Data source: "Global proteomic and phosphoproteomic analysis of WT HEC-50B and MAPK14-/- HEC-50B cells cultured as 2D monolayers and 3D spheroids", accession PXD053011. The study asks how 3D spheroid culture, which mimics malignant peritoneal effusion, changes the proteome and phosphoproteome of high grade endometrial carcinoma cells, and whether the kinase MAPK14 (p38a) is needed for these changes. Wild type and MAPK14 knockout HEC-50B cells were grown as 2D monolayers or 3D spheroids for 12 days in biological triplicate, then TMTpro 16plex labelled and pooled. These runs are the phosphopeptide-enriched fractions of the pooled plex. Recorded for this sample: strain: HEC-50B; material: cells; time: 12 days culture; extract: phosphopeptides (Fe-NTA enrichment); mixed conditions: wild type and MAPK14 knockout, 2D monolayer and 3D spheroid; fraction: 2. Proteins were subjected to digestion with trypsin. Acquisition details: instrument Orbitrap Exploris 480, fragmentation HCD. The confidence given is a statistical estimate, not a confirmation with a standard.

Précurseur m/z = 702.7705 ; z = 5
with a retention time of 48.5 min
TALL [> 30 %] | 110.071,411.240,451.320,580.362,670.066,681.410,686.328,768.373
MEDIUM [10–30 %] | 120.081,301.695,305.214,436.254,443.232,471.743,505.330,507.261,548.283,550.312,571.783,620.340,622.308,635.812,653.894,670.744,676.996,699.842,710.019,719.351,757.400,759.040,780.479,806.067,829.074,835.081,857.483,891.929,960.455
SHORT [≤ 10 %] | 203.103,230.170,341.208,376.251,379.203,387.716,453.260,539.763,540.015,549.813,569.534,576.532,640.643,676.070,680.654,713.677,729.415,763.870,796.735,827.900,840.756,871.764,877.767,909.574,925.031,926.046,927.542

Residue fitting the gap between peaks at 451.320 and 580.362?
The separation is 129.042, consistent with glutamate (E) at residue mass 129.043.

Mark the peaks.
y1 (451.320) | y2 (580.362) | y3 (681.410) | y3²⁺ (341.208) | y4 (780.479) | b1 (436.254) | b3 (620.340) | b4 (757.400) | b4²⁺ (379.203) | b5²⁺ (443.232) | b6²⁺ (471.743) | b7²⁺ (507.261) | b8²⁺ (571.783) | b9²⁺ (635.812) | b10²⁺ (699.842) | b11²⁺ (763.870) | b12²⁺ (827.900) | b13²⁺ (891.929) | b14²⁺ (960.455) | b14³⁺ (640.643) | b15³⁺ (686.328) | b16³⁺ (719.351) | b17³⁺ (768.373) | b18³⁺ (806.067) | b19³⁺ (835.081) | b20³⁺ (877.767) | immonium H (110.071) | immonium F (120.081) | cleaved tag (305.214)

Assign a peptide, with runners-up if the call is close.
(tmtpro)-MPSHQGAEQQQQQHHVFISQVVTEK(tmtpro) (secure, 99%)

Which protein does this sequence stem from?
Protein transport protein Sec31A (SEC31A, O94979), residues 412 to 436.

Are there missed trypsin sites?
No.